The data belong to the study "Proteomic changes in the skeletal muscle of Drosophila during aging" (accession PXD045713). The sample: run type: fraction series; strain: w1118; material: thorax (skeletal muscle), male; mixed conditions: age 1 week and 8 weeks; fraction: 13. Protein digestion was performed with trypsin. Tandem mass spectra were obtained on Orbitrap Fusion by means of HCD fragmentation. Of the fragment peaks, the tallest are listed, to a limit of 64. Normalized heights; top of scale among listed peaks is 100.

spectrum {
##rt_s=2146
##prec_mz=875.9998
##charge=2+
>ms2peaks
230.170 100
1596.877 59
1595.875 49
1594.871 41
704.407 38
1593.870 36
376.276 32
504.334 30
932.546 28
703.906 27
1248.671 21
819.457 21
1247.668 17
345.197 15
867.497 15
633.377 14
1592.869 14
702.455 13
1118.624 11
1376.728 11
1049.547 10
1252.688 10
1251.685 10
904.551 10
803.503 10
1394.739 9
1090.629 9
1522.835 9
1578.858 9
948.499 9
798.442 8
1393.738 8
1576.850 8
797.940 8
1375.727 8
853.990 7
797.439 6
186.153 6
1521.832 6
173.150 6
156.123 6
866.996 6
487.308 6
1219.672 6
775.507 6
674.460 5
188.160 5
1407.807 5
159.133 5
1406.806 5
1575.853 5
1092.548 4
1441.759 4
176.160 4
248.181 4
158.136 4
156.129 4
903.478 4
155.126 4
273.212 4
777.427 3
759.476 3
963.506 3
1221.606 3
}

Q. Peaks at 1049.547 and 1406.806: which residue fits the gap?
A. Measured gap 357.259 versus residue mass 357.258: a match to lysine (K) with a TMT 6/10/11-plex tag.

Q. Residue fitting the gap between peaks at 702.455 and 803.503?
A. The gap is 101.048, which matches threonine (T), residue mass 101.048.

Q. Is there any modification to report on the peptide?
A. Yes, it bears a TMT 6/10/11-plex tag on the N-terminus, a TMT 6/10/11-plex tag on K2 and a TMT 6/10/11-plex tag on K8.

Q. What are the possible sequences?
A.
  [+229.1629]-DK[+229.1629]TEWEQK[+229.1629] - 0.99

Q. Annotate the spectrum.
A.
230.17 intact tag
345.20 b1
376.28 y1
487.31 y2-NH3
504.33 y2
633.38 y3
674.46 a2
702.46 b2
703.91 y7²⁺
704.41 y7²⁺ 13C
775.51 a3
803.50 b3
819.46 y4
867.00 prec-H2O²⁺
904.55 a4
932.55 b4
948.50 y5
1049.55 y6
1090.63 a5
1118.62 b5
1219.67 a6
1247.67 b6
1248.67 b6 13C
1375.73 b7
1376.73 b7 13C
1406.81 y7
1407.81 y7 13C

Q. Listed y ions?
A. y1, y2, y3, y4, y5, y6 and y7.